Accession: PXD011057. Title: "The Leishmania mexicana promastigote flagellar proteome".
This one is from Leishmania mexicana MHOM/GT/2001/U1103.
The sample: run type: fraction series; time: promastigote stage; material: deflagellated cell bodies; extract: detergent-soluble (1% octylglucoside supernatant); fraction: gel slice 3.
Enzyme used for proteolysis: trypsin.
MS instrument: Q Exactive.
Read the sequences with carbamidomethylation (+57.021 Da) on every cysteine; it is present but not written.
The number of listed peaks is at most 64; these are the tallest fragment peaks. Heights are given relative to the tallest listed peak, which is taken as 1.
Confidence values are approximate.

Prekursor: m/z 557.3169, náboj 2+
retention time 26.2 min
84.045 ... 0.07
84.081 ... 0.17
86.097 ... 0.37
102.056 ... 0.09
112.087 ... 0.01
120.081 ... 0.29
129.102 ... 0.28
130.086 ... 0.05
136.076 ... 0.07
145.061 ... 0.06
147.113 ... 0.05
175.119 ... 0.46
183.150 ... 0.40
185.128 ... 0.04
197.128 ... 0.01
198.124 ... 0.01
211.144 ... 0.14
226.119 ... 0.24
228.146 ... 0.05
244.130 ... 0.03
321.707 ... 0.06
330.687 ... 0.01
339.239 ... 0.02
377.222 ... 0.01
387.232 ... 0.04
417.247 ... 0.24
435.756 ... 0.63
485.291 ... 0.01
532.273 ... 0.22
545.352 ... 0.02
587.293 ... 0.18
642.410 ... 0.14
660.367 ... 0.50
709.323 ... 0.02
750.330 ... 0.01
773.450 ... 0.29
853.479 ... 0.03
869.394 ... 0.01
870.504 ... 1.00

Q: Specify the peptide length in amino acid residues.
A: Residue count: 10.

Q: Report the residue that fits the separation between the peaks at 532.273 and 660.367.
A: Measured gap 128.094 versus residue mass 128.095: a match to lysine (K).

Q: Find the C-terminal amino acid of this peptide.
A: R, that is, arginine.

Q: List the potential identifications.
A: GSVPLKDLER, probability 99%

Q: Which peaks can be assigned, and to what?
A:
immonium E-H2O: 84.05
immonium K-NH3: 84.08
immonium L/I: 86.10
immonium E: 102.06
immonium R-NH3: 112.09
b2: 145.06
y1: 175.12
internal PL-CO: 183.15
internal VP: 197.13
internal PL: 211.14
b3-H2O: 226.12
b3: 244.13
y5++: 330.69
internal PLK: 339.24
y6++: 387.23
y3: 417.25
y7++: 435.76
y8++: 485.29
y4: 532.27
y5: 660.37
y6: 773.45
y7-NH3: 853.48
y7: 870.50

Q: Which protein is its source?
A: Calpain-like cysteine peptidase (LMXM_27_0490, E9AYV1), residues 2105 to 2114.

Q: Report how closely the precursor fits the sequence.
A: The computed m/z is 557.3168; the error is therefore +0.2 ppm.

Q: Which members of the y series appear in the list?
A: y1, y3, y4, y5, y6, y7 and y8.

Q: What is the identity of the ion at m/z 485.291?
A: m/z 485.291 represents y8++, namely the last 8 residues (VPLKDLER), charge 2+.